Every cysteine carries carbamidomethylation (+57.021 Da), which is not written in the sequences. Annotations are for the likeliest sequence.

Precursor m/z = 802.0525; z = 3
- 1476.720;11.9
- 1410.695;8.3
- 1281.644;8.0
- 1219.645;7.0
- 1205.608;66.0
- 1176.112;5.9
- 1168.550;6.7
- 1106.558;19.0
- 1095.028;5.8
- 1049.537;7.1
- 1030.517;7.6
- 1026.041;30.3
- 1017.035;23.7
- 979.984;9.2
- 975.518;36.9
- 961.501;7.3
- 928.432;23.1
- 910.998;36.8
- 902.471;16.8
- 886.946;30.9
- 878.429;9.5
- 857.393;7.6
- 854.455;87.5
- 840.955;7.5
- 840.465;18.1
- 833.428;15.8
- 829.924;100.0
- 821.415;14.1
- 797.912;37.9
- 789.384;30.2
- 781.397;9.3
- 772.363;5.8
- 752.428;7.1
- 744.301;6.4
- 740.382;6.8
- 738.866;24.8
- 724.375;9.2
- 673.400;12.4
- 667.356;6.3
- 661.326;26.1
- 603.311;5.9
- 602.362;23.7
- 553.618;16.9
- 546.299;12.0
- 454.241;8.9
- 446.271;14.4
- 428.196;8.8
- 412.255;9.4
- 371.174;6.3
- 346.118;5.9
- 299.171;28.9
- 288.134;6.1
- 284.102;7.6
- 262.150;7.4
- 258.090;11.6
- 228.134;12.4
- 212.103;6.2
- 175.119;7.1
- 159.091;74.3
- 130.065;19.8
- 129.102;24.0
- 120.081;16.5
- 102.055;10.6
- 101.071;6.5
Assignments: 101.071: Imm-Q, 120.081: Imm-F, 175.119: y1, 228.134: int. GAV, 262.150: y2, 299.171: int. NLA, 346.118: b3, 371.174: int. PCL, 428.196: int. PCLG, 546.299: y6, 661.326: y7, 738.866: y14²⁺, 744.301: b7, 772.363: y8-NH3, 789.384: y8, 857.393: b8, 902.471: y9, 928.432: b9, 1049.537: y10, 1106.558: y11, 1219.645: y12, 1476.720: y14
Peptide: CGQVQGNLAPCLGFLQN(deam)GGAVSR - 99%
PTMs: deamidation on N17
Calculated monoisotopic mass: 2403.1423 Da
Matched intensity: 26%
Cleavages seen: 13 of 22
Measured neutral mass: 2403.136 Da

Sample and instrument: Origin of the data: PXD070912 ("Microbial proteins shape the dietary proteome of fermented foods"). Sample details: material: tempeh; extract: SDS lysate, S-Trap tryptic peptides. The peptides come from proteins digested with trypsin. Run on Orbitrap Exploris 480, fragmented with HCD.